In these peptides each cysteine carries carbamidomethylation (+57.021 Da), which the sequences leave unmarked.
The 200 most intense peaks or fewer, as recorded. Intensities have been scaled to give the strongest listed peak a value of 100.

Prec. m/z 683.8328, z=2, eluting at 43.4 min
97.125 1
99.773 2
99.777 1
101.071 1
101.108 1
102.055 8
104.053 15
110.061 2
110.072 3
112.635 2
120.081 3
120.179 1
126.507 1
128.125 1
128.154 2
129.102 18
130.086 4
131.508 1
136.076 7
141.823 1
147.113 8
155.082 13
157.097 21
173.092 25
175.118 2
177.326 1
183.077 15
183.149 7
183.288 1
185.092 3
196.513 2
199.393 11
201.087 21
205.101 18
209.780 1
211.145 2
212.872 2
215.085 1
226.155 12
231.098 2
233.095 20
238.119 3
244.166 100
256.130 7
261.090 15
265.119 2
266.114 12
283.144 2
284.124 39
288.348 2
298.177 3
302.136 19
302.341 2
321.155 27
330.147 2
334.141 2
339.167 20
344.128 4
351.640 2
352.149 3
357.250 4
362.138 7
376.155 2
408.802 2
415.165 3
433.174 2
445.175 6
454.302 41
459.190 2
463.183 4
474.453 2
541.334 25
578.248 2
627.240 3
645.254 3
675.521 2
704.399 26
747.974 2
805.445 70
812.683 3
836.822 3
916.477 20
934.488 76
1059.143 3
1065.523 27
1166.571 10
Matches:
1. EATMETYSPLPK (confidence 0.99)
Molecular formula: C60H95N13O21S; Monoisotopic mass: 1365.6486 Da; Error: +1.8 ppm; Share of listed intensity explained: 81%; Cleavages seen: 10 of 11; Residues the ladder does not order: E1-A2
Marked peaks:
ion	m/z
immonium K	101.11
a1	102.06
immonium M	104.05
y1-H2O	129.10
y1-NH3	130.09
immonium Y	136.08
y1	147.11
int(SP-CO)	157.10
a2	173.09
b2-H2O	183.08
int(PL-CO)	183.15
int(SP)	185.09
b2	201.09
int(TM-CO)	205.10
int(PL)	211.15
int(TM-H2O)	215.09
y2-H2O	226.16
int(ET)	231.10
int(TM)	233.10
y2	244.17
int(ME)	261.09
int(TY)	265.12
b3-H2O	284.12
int(SPL)	298.18
b3	302.14
int(TYS-H2O)	334.14
int(TME-H2O)	344.13
int(TYS)	352.15
y3	357.25
int(TME)	362.14
b4-H2O	415.17
b4	433.17
y4	454.30
int(TMET)	463.18
y5	541.33
b6-H2O	645.25
y6	704.40
y7	805.45
y8-H2O	916.48
y8	934.49
y9	1065.52
y10	1166.57

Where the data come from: Species sampled: Schistosoma mansoni. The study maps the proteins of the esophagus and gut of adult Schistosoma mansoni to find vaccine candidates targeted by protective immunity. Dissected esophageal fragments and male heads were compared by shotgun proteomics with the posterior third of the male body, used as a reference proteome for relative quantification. Sample details: material: esophageal fragment; time: adult, 45 days after mouse infection. The digesting enzyme was trypsin.